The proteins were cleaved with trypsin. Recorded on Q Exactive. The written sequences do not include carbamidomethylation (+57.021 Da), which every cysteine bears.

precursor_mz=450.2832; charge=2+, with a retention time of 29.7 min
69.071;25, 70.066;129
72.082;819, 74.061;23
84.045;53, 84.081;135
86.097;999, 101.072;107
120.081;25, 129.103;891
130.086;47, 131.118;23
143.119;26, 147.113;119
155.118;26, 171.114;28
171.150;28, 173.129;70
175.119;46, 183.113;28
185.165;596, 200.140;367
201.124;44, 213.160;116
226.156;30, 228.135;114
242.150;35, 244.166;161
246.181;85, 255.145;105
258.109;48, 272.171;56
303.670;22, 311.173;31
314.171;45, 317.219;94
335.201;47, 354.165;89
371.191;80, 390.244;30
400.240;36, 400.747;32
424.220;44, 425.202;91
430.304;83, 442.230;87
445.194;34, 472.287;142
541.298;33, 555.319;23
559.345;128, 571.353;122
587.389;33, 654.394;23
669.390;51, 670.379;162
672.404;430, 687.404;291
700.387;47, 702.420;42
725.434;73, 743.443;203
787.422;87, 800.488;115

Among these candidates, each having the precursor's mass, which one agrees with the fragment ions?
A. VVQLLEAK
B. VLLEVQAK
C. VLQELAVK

It is C, VLQELAVK. For the b and y ions, the match counts are 3 for A, 5 for B and 9 for C.

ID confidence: high
Peak assignments: y1 (147.113), y2 (246.181), y3 (317.219), y4 (430.304), y5 (559.345), y6 (687.404), y7 (800.488), y7++ (400.747), b2 (213.160), y1-H2O (129.103), y1-NH3 (130.086), y6-H2O (669.390), y6-NH3 (670.379), y6-H2O++ (335.201), a2 (185.165), int(AV-CO) (143.119), int(AV) (171.114), int(LQ) (242.150), int(QE) (258.109), int(ELA) (314.171), int(LQE) (371.191), int(QELA) (442.230), imm. V (72.082), imm. E-H2O (84.045), imm. K-NH3 (84.081), imm. L/I (86.097), imm. Q (101.072)